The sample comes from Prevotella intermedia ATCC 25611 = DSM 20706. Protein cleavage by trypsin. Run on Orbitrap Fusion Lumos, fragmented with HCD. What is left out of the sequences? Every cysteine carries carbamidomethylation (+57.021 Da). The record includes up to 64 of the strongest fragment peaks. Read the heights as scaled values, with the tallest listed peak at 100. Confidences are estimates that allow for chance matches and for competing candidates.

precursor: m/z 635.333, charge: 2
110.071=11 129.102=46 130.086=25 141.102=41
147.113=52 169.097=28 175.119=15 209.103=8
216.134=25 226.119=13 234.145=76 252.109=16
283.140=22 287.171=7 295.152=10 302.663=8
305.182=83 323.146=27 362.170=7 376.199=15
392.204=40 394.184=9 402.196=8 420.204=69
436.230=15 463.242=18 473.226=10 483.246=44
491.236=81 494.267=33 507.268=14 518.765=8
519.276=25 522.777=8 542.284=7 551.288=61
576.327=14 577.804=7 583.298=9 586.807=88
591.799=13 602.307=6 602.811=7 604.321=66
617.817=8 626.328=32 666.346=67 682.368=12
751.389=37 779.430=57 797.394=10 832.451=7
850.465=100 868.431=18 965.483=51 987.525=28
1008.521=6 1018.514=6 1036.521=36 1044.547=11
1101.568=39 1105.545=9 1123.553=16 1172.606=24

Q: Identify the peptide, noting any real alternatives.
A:
- PAGGHAIFVDASK - firm, 99%

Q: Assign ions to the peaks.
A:
| m/z | ion |
|---|---|
| 110.071 | imm(H) |
| 129.102 | y1-H2O |
| 130.086 | y1-NH3 |
| 141.102 | a2 |
| 147.113 | y1 |
| 169.097 | b2 |
| 209.103 | int. HA |
| 216.134 | y2-H2O |
| 226.119 | b3 |
| 234.145 | y2 |
| 252.109 | int. GGH |
| 283.140 | b4 |
| 287.171 | y3-H2O |
| 302.663 | b7 2+ |
| 305.182 | y3 |
| 323.146 | int. AGGH |
| 362.170 | int. FVD |
| 376.199 | b8 2+ |
| 392.204 | a5 |
| 402.196 | y4-H2O |
| 420.204 | b5 |
| 463.242 | a6 |
| 473.226 | b6-H2O |
| 483.246 | b10 2+ |
| 491.236 | b6 |
| 494.267 | y9 2+ |
| 518.765 | b11 2+ |
| 519.276 | y5 |
| 522.777 | y10 2+ |
| 542.284 | y11-H2O 2+ |
| 551.288 | y11 2+ |
| 576.327 | a7 |
| 577.804 | y12-H2O 2+ |
| 586.807 | y12 2+ |
| 604.321 | b7 |
| 626.328 | precursor-H2O 2+ |
| 666.346 | y6 |
| 751.389 | b8 |
| 779.430 | y7 |
| 832.451 | b9-H2O |
| 850.465 | b9 |
| 965.483 | b10 |
| 987.525 | y9 |
| 1008.521 | a11 |
| 1018.514 | b11-H2O |
| 1036.521 | b11 |
| 1044.547 | y10 |
| 1101.568 | y11 |
| 1105.545 | b12-H2O |
| 1123.553 | b12 |
| 1172.606 | y12 |

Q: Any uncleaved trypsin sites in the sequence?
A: No site was missed.

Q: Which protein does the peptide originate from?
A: Tryptophanase (tnaA, E9RK37), residues 339 to 351 (not unique: other genes encoding it, 2).

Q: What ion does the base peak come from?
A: The peak at m/z 850.465 is b9: the first 9 residues (PAGGHAIFV), charge 1+.